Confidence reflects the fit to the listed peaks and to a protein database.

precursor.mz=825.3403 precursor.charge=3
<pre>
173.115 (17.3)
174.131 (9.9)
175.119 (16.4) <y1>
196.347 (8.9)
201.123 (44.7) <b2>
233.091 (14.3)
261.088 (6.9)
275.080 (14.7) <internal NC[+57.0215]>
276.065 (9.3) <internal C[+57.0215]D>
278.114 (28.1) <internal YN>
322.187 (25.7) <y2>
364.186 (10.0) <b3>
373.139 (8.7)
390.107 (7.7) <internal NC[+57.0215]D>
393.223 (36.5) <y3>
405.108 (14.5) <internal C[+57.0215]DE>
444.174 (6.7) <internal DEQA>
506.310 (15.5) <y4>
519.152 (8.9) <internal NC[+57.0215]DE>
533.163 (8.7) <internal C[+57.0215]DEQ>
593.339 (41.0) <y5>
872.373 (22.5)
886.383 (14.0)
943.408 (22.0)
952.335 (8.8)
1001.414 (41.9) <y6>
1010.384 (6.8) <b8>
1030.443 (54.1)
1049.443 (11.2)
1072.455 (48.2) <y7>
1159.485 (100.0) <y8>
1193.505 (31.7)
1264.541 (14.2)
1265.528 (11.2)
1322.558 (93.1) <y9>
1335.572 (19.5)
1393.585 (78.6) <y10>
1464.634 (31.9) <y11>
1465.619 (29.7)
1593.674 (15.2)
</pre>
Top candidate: SLYNC[+57.0215]DEQAAYSAC[+305.0682]SLAFR [90%]
Precursor mass error: +0.3 ppm
Share of listed intensity explained: 68%
Taxon: Sordaria macrospora
Observed mass: 2472.999 Da

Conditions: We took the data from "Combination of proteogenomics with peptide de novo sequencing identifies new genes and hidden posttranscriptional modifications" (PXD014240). Organism: Sordaria macrospora. Sample conditions: strain: R19027 (wild type); genotype: wild type; genome: PRJNA391581; material: mycelium; time: 7 days; medium: BMM liquid medium; method: trypsin digestion, pH 8. The proteins were cleaved with trypsin.